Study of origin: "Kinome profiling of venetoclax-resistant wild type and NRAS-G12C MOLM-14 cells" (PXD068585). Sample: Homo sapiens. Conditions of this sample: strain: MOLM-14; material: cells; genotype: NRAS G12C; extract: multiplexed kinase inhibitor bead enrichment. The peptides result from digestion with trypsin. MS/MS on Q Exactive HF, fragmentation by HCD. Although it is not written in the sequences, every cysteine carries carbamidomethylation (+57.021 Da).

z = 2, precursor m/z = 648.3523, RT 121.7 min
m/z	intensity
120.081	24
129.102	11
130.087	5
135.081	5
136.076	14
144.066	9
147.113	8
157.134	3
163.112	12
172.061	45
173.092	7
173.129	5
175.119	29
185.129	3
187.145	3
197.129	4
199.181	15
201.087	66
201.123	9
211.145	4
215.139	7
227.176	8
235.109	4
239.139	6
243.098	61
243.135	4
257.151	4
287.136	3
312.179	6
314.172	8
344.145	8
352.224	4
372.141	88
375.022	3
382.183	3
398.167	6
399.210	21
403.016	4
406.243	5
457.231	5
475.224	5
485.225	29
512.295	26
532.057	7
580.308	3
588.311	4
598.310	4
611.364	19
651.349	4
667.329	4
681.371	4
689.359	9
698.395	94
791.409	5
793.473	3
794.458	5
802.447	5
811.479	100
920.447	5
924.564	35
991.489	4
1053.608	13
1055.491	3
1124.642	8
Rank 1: [Acetyl]-EAEILSVLSHR
Match probability: 90%
Formula: C56H94N16O19
Calculated monoisotopic mass: 1294.6881 Da
Species: Homo sapiens
Neutral mass: 1294.690 Da
Fragment assignments: a1+ at 144.066, b1+ at 172.061, int. AE-CO at 173.092, int. LS-CO at 173.129, y1+ at 175.119, int. IL-CO at 199.181, int. AE at 201.087, int. LS at 201.123, int. EI-CO at 215.139, int. IL at 227.176, b2+ at 243.098, int. EI at 243.135, y2+ at 312.179, int. AEI at 314.172, a3+ at 344.145, b3+ at 372.141, y3-NH3+ at 382.183, y3+ at 399.210, y7++ at 406.243, a4+ at 457.231, b4+ at 485.225, y4+ at 512.295, b5+ at 598.310, y5+ at 611.364, b6-H2O+ at 667.329, y6-NH3+ at 681.371, y6+ at 698.395, y7-H2O+ at 793.473, y7-NH3+ at 794.458, y7+ at 811.479, y8+ at 924.564, y9+ at 1053.608, y10+ at 1124.642